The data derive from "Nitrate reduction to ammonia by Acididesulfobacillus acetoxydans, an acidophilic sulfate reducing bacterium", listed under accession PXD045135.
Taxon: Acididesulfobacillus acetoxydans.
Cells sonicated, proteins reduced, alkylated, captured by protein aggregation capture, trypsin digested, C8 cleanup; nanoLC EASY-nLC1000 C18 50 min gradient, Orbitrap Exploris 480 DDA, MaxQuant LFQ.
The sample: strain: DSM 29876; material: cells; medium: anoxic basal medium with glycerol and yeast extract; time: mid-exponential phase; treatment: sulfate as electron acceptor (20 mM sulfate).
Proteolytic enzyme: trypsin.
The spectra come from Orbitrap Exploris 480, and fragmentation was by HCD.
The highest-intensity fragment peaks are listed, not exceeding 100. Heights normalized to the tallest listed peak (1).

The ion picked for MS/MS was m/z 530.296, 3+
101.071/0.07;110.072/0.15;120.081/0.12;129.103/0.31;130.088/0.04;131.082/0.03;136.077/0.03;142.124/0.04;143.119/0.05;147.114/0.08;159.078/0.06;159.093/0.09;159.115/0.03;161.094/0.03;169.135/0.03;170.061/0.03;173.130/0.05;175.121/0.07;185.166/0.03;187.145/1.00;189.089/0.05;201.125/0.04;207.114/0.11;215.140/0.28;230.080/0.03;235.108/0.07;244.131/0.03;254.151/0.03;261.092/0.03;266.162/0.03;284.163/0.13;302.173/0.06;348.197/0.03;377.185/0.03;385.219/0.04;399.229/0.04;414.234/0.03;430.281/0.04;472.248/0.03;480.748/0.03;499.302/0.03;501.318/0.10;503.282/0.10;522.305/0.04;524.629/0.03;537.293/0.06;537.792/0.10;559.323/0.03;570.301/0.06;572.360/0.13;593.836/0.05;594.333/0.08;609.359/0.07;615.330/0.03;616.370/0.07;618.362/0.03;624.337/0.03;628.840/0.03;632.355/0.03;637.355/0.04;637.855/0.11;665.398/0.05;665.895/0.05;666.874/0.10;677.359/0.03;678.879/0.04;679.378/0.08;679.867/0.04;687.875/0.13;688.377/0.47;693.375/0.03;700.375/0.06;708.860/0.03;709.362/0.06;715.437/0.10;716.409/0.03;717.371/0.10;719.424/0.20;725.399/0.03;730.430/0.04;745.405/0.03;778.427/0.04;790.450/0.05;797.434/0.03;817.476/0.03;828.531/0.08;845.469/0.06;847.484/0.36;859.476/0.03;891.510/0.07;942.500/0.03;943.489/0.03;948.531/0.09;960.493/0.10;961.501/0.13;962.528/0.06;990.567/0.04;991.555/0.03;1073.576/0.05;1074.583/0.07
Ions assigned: 147.11 [y1 +K] | 385.22 [y3 +TH] | 570.30 [y5 +NA] | 717.37 [y6 +F] | 845.47 [y7 +K] | 960.49 [y8 +D] | 480.75 [y8^2+] | 1073.58 [y9 +I] | 537.29 [y9^2+] | 593.84 [y10^2+ +L] | 637.36 [y11^2+ +S] | 687.88 [y12^2+ +T] | 215.14 [b2 +TL] | 129.10 [y1-H2O] | 130.09 [y1-NH3] | 266.16 [y2-H2O] | 414.23 [y7-H2O^2+] | 628.84 [y11-NH3^2+] | 187.15 [a2] | 284.16 [int. LTS-H2O] | 302.17 [int. LTS] | 110.07 [Imm-H] | 120.08 [Imm-F]
Top candidate: TLTSLIDKFNATHK
Confidence in the match: very strong, 99%
Backbone bonds with an ion: 10 of 13; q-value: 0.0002; Protein: Bacterial extracellular solute-binding protein (DEACI_1310, A0A8S0XVX2); Location: 54-67